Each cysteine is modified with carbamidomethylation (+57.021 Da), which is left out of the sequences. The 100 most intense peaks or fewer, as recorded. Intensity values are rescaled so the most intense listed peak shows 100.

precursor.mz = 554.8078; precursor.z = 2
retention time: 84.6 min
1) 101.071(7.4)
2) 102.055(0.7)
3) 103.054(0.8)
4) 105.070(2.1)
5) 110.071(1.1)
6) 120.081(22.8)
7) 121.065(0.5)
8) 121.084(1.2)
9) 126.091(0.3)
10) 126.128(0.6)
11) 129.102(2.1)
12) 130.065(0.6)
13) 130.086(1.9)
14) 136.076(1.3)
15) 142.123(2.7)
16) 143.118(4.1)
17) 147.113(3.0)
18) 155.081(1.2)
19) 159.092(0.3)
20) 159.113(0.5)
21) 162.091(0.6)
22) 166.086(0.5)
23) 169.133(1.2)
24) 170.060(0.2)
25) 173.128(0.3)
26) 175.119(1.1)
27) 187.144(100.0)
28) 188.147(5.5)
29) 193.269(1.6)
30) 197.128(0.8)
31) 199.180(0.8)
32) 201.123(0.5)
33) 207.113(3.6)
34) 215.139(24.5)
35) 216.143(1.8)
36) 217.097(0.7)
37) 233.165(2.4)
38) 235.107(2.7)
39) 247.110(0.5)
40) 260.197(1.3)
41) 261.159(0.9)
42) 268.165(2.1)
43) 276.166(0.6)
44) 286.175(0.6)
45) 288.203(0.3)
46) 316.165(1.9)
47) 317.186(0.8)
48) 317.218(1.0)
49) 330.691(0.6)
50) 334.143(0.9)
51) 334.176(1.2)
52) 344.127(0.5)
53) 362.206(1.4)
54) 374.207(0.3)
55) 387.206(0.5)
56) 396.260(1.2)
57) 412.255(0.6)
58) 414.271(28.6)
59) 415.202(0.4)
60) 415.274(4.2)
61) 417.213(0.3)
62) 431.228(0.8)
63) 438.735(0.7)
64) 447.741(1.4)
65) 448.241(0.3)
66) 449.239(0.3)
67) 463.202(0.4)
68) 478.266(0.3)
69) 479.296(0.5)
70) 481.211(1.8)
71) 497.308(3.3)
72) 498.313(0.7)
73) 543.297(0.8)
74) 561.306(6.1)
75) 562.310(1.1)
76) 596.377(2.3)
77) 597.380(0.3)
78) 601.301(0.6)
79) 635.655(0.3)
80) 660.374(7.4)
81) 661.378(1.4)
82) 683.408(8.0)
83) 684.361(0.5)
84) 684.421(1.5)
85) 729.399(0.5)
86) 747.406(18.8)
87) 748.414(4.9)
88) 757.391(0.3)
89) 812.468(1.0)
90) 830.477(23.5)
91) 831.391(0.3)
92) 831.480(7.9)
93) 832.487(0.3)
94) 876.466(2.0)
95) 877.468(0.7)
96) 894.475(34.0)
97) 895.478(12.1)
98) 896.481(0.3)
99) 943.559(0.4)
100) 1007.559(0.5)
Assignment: TLFSVM[+15.9949]PGLK
Certainty: 0.99
Other possibilities: n/a
Formula: C51H85N11O14S
Calculated mass: 1107.5998 Da
Matched intensity: 90%
Cleavages seen: 9 of 9
Protein: Inter-alpha-trypsin inhibitor heavy chain H4 (ITIH4, Q14624)
Residues: 817-826
Protein's organism: Homo sapiens
What each peak is: 187.144 = a2 | 894.475 = y8 | 414.271 = y4 | 215.139 = b2 | 830.477 = y8-CH4SO | 120.081 = imm F | 747.406 = y7 | 895.478 = y8 iso1 | 683.408 = y7-CH4SO | 831.480 = y8-CH4SO iso1 | 660.374 = y6 | 561.306 = y5 | 188.147 = a2 iso1 | 748.414 = y7 iso1 | 415.274 = y4 iso1 | 207.113 = FS-CO internal | 497.308 = y5-CH4SO | 147.113 = y1 | 235.107 = FS internal | 233.165 = LF-CO internal | 596.377 = y6-CH4SO | 129.102 = y1-H2O | 268.165 = PGL internal | 876.466 = y8-H2O | 130.086 = y1-NH3 | 316.165 = FSV-H2O internal | 481.211 = FSVM[+15.9949] internal | 216.143 = b2 iso1 | 661.378 = y6 iso1 | 447.741 = y8²⁺ | 362.206 = b3 | 260.197 = y2 | 396.260 = y4-H2O | 121.084 = imm F iso1 | 155.081 = PG internal | 334.176 = FSV internal | 562.310 = y5 iso1 | 317.218 = y3 | 334.143 = SVM[+15.9949] internal | 261.159 = LF internal | 197.128 = b2-H2O | 431.228 = b4-H2O | 217.097 = FS-H2O internal | 877.468 = y8-H2O iso1 | 438.735 = y8-H2O²⁺ | 498.313 = y5-CH4SO iso1 | 330.691 = y6²⁺ | 729.399 = y7-H2O | 247.110 = VM[+15.9949] internal | 1007.559 = y9 | 415.202 = M[+15.9949]PGL internal | 943.559 = y9-CH4SO | 896.481 = y8 iso2 | 448.241 = y8²⁺ iso1 | 597.380 = y6-CH4SO iso1 | 832.487 = y8-CH4SO iso2 | 449.239 = b4 | 374.207 = y7²⁺

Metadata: Sample origin: Homo sapiens. Conditions of this sample: extract: depleted plasma, basic reversed-phase peptide fraction; fraction: 5. Fragmentation was done with HCD.